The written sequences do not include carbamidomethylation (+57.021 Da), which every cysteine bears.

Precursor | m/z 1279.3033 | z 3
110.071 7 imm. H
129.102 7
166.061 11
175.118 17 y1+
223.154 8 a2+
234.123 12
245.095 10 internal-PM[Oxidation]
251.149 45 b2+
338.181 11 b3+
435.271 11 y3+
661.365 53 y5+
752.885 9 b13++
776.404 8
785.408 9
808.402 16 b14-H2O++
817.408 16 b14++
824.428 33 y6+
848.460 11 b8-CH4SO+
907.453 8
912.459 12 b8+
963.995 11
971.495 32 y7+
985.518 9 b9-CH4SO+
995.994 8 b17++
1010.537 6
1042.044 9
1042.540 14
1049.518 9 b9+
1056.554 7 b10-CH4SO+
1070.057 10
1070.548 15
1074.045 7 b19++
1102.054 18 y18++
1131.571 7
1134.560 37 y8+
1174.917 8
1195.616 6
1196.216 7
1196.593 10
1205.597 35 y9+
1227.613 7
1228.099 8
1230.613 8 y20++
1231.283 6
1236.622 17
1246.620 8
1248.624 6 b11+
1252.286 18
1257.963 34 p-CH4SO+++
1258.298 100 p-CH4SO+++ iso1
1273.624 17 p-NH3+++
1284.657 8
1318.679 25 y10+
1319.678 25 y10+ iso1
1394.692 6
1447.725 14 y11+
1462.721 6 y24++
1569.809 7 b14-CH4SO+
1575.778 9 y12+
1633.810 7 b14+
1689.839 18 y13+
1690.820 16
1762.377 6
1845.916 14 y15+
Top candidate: LHSM[Oxidation]KEGIHAQQKEPM[Oxidation]IGVNQELAYFYPELFR (0.99)
Modifications: oxidation on M4 and oxidation on M16 | Molecular formula: C173H263N45O50S2 | Intensity explained: 73% | Species: Bos taurus

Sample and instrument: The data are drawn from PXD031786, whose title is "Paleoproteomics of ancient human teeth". The sample derives from Homo sapiens. Sample details: material: ancient tooth. The digestion used trypsin. For these measurements the instrument was Orbitrap Exploris 480.